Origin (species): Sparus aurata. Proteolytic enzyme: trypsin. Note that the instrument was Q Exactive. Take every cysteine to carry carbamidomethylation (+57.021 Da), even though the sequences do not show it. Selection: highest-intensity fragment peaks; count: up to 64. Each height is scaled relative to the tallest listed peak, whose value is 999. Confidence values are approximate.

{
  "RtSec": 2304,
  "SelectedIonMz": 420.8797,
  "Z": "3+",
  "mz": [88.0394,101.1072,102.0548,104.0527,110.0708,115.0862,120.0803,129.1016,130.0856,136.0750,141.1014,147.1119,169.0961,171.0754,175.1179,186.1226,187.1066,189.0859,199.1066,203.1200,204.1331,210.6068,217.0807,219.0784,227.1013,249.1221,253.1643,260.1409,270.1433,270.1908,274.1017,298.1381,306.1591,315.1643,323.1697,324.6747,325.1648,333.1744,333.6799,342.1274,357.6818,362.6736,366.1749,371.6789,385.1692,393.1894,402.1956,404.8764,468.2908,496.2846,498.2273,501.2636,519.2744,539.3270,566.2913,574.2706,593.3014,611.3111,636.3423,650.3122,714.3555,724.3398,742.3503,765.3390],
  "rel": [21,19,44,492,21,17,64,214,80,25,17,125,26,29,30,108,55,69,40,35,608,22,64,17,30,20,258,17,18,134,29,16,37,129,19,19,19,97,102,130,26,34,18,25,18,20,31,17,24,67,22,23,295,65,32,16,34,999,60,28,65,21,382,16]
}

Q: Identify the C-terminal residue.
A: K, that is, lysine.

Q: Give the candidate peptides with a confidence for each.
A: LRPEDMVSEGK [0.99]

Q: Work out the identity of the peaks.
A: 88.0394 is imm(D); 101.1072 is imm(K); 102.0548 is imm(E); 104.0527 is imm(M); 129.1016 is y1-H2O; 130.0856 is y1-NH3; 147.1119 is y1; 175.1179 is b3-H2O^2; 186.1226 is y2-H2O; 187.1066 is y2-NH3; 189.0859 is internal SE-CO; 199.1066 is internal PE-CO; 204.1331 is y2; 210.6068 is y4^2; 217.0807 is internal SE; 227.1013 is internal PE; 253.1643 is b2-NH3; 260.1409 is y5^2; 270.1908 is b2; 274.1017 is internal SEG; 306.1591 is b5^2; 315.1643 is y3-H2O; 333.1744 is y3; 342.1274 is internal PED; 362.6736 is b6-H2O^2; 371.6789 is b6^2; 402.1956 is y4-H2O; 468.2908 is a4; 496.2846 is b4; 498.2273 is internal RPED; 501.2636 is y5-H2O; 519.2744 is y5; 574.2706 is y10^2; 593.3014 is b5-H2O; 611.3111 is b5; 650.3122 is y6; 714.3555 is a6; 724.3398 is b6-H2O; 742.3503 is b6; 765.3390 is y7

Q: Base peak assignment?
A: m/z: 611.3111 | Ion: b5 | Description: the first 5 residues (LRPED), charge 1+